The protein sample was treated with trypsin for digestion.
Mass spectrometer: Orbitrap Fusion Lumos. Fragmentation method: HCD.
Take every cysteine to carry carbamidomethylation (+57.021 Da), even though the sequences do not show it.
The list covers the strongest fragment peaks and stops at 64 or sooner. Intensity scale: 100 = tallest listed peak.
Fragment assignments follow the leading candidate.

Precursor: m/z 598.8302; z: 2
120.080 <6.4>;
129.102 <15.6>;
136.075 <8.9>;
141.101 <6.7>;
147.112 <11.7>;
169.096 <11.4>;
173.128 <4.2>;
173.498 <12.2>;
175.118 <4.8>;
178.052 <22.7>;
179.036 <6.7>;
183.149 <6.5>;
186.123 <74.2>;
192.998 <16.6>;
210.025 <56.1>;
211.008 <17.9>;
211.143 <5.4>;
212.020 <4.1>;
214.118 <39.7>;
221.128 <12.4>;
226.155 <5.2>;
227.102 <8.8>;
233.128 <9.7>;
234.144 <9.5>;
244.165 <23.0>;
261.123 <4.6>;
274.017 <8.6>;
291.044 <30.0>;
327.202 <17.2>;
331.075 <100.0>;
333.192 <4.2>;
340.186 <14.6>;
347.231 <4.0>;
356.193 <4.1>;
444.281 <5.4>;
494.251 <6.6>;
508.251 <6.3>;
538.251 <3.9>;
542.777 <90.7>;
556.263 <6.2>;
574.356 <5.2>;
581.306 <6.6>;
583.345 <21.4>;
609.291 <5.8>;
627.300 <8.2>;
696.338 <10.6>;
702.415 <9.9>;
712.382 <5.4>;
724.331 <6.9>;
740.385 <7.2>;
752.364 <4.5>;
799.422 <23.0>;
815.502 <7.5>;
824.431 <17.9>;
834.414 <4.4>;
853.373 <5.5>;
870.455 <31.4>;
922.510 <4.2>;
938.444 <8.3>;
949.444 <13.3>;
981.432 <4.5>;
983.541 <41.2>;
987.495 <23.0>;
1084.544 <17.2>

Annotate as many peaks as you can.
147.11 (y1 +K); 244.17 (y2 +P); 583.35 (y5 +PEI); 712.38 (y6 +E); 799.42 (y7 +S); 870.46 (y8 +A); 983.54 (y9 +L); 214.12 (b2 +NV); 327.20 (b3 +L); 129.10 (y1-H2O); 226.16 (y2-H2O); 186.12 (a2); 340.19 (internal PEI)

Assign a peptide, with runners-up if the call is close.
NVLASEPEIPK (near certain)

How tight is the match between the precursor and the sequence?
Calculated m/z: 598.8297; error: +0.8 ppm.

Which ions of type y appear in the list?
y1, y2, y5, y6, y7, y8 and y9.

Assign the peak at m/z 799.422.
m/z 799.422: y7, the last 7 residues (SEPEIPK), charge 1+.